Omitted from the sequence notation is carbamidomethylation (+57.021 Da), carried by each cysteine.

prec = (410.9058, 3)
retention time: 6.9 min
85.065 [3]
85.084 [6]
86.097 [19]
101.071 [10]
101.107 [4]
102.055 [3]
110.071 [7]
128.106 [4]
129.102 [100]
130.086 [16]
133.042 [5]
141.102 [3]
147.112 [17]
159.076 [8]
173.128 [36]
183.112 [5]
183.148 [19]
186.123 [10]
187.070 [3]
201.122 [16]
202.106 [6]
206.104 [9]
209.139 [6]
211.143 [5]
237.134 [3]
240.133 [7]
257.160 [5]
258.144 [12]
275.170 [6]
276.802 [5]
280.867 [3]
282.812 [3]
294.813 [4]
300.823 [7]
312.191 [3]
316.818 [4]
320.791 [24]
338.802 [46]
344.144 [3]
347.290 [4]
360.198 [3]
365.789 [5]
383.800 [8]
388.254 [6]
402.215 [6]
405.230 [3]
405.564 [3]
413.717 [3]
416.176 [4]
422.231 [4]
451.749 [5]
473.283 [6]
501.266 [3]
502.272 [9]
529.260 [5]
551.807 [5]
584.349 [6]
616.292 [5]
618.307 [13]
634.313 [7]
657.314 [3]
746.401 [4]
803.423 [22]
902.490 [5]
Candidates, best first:
1. KVTVGKDDIQK [99%]
Elemental formula: C53H95N15O18 | Calculated monoisotopic mass: 1229.6980 Da | Cleavages seen: 9 of 10 | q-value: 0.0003 | Species: Mus musculus | Measured neutral mass: 1229.696 Da | Order not fixed by the main ion series: none
Peak labels:
85.065 [3] "unknown"
85.084 [6] "unknown"
86.097 [19] "immonium L/I"
101.071 [10] "immonium Q"
101.107 [4] "a1"
102.055 [3] "unknown"
110.071 [7] "unknown"
128.106 [4] "unknown"
129.102 [100] "y1-H2O"
130.086 [16] "y1-NH3"
133.042 [5] "unknown"
141.102 [3] "unknown"
147.112 [17] "y1"
159.076 [8] "unknown"
173.128 [36] "unknown"
183.112 [5] "unknown"
183.148 [19] "unknown"
186.123 [10] "unknown"
187.070 [3] "unknown"
201.122 [16] "unknown"
202.106 [6] "unknown"
206.104 [9] "unknown"
209.139 [6] "unknown"
211.143 [5] "b2-NH3"
237.134 [3] "unknown"
240.133 [7] "unknown"
257.160 [5] "y2-H2O"
258.144 [12] "y2-NH3"
275.170 [6] "y2"
276.802 [5] "unknown"
280.867 [3] "unknown"
282.812 [3] "unknown"
294.813 [4] "unknown"
300.823 [7] "unknown"
312.191 [3] "b3-NH3"
316.818 [4] "unknown"
320.791 [24] "unknown"
338.802 [46] "unknown"
344.144 [3] "internal DDI"
347.290 [4] "unknown"
360.198 [3] "unknown"
365.789 [5] "unknown"
383.800 [8] "unknown"
388.254 [6] "y3"
402.215 [6] "y7++"
405.230 [3] "prec-NH3+++"
405.564 [3] "prec-NH3+++ 13C"
413.717 [3] "b8-NH3++"
416.176 [4] "internal GKDD"
422.231 [4] "b8++"
451.749 [5] "y8++"
473.283 [6] "unknown"
501.266 [3] "unknown"
502.272 [9] "y9++"
529.260 [5] "unknown"
551.807 [5] "y10++"
584.349 [6] "unknown"
616.292 [5] "unknown"
618.307 [13] "y5"
634.313 [7] "unknown"
657.314 [3] "unknown"
746.401 [4] "y6"
803.423 [22] "y7"
902.490 [5] "y8"

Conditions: Species sampled: Mus musculus. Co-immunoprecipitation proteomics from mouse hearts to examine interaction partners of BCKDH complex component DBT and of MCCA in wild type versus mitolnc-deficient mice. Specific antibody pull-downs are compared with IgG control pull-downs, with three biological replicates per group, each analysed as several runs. Recorded for this sample: treatment: anti-DBT antibody pull-down. For digestion, trypsin was used. Spectra from Q Exactive, fragmentation method HCD.